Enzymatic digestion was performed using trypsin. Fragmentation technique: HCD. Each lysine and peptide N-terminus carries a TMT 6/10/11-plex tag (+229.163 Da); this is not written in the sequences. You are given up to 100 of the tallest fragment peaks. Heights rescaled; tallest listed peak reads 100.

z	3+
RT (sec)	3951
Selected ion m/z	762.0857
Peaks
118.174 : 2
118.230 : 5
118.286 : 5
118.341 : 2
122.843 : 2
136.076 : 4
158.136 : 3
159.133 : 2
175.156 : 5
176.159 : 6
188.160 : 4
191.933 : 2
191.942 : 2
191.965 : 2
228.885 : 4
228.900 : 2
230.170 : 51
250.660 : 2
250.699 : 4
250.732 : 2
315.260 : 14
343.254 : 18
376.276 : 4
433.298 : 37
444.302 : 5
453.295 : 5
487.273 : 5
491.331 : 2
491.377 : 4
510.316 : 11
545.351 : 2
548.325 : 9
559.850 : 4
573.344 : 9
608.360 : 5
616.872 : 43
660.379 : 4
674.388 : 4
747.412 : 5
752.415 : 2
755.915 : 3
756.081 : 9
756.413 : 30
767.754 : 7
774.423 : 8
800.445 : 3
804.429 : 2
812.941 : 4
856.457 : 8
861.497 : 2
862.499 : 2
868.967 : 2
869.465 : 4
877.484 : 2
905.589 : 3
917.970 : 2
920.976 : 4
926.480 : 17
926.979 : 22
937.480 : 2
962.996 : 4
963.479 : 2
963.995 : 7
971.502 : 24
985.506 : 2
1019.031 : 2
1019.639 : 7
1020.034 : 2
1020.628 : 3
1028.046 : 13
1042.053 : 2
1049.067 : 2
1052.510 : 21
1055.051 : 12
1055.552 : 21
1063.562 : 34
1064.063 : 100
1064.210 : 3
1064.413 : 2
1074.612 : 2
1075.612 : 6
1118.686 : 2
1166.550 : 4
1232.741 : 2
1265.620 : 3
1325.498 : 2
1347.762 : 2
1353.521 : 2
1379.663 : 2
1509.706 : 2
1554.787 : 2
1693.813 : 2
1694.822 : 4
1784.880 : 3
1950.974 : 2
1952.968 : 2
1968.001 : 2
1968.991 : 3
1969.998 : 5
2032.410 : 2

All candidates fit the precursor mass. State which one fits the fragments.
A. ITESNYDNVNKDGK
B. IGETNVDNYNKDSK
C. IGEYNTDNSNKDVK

Choice A (ITESNYDNVNKDGK). b and y ion matches: 29 for A, 3 for B and 3 for C.

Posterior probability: 99%
Marked peaks: 136.076 is immonium Y, 230.170 is whole tag, 315.260 is a_1, 343.254 is b_1, 376.276 is y_1, 433.298 is y_2, 444.302 is b_2, 453.295 is y_4^2+, 510.316 is y_5^2+, 545.351 is a_3, 548.325 is y_3, 559.850 is y_6^2+, 573.344 is b_3, 608.360 is y_7-17^2+, 616.872 is y_7^2+, 660.379 is b_4, 674.388 is y_8^2+, 747.412 is y_9-17^2+, 755.915 is y_9^2+, 756.081 is precursor-18^3+, 756.413 is precursor-17^3+, 774.423 is b_5, 804.429 is y_10-17^2+, 812.941 is y_10^2+, 856.457 is y_11^2+, 868.967 is b_11^2+, 869.465 is b_11^2+ isotope, 905.589 is y_4, 917.970 is b_12-17^2+, 920.976 is y_12^2+, 926.480 is b_12^2+, 926.979 is b_12^2+ isotope, 937.480 is b_6, 962.996 is y_13-17^2+, 971.502 is y_13^2+, 1052.510 is b_7, 1118.686 is y_6, 1166.550 is b_8, 1232.741 is y_7, 1265.620 is b_9, 1347.762 is y_8, 1379.663 is b_10